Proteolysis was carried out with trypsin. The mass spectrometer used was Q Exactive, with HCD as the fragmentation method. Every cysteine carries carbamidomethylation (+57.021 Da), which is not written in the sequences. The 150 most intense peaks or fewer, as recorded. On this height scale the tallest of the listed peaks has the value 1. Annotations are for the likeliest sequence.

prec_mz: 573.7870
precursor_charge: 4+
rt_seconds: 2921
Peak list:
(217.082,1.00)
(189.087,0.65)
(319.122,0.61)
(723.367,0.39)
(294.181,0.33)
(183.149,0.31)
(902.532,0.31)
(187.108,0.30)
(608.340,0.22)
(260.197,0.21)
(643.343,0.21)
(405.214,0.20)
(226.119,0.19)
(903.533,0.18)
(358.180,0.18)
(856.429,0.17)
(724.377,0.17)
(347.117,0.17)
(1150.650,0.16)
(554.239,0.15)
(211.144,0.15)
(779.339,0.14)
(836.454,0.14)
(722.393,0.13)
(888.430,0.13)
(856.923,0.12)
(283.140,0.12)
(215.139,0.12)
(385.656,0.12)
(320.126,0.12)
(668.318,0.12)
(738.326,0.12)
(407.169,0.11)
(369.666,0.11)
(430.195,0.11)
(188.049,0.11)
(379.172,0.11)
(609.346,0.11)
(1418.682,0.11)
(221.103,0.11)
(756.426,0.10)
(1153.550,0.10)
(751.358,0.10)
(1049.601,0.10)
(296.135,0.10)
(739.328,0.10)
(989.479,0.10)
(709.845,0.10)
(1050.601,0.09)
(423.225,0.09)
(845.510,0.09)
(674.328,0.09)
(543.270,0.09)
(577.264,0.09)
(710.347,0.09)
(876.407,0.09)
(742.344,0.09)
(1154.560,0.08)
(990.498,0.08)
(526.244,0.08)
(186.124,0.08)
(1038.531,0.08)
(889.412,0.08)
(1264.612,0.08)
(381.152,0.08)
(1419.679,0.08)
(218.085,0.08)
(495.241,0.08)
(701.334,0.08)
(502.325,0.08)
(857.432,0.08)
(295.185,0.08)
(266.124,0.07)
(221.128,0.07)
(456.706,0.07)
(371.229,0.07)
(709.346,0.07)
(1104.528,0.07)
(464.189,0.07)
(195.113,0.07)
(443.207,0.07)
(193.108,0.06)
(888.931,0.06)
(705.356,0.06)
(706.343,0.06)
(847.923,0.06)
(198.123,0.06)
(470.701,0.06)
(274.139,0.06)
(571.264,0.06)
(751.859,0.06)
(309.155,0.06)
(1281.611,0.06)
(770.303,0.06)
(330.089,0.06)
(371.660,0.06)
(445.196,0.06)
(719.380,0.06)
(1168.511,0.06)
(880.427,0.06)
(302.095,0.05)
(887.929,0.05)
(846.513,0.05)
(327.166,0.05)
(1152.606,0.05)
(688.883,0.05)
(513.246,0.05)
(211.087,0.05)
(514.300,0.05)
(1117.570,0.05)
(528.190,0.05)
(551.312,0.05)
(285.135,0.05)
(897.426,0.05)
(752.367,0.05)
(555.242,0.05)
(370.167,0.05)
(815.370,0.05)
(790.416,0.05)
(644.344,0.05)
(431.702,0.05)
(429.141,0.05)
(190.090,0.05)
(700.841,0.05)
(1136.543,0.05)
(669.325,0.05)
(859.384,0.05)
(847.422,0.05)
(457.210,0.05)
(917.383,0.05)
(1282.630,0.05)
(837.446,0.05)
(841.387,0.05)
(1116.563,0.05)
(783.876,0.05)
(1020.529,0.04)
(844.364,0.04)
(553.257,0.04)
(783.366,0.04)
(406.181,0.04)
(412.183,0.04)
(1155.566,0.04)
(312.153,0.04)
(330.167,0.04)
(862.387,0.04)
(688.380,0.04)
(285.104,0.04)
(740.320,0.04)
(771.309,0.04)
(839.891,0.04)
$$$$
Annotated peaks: 260.197 = y2, 319.122 = a2, 320.126 = a2 iso1, 347.117 = b2, 371.229 = y3-H2O, 385.656 = b6 2+, 502.325 = y4, 688.380 = y13 2+, 688.883 = y13 2+ iso1, 770.303 = b6, 771.309 = b6 iso1, 845.510 = y8, 846.513 = y8 iso1, 902.532 = y9, 903.533 = y9 iso1, 1049.601 = y10, 1050.601 = y10 iso1, 1150.650 = y11
Plausible peptides: {"CWQGTHFPQTFGGGTKLEIK": 0.90}
Modifications: only the fixed ones
Formula: C104H154N28O29S
Calculated mass: 2291.1157 Da
Precursor mass error: +1.4 ppm
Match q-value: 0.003
Observed mass: 2291.119 Da
Peptide ends: one end was not made by the enzyme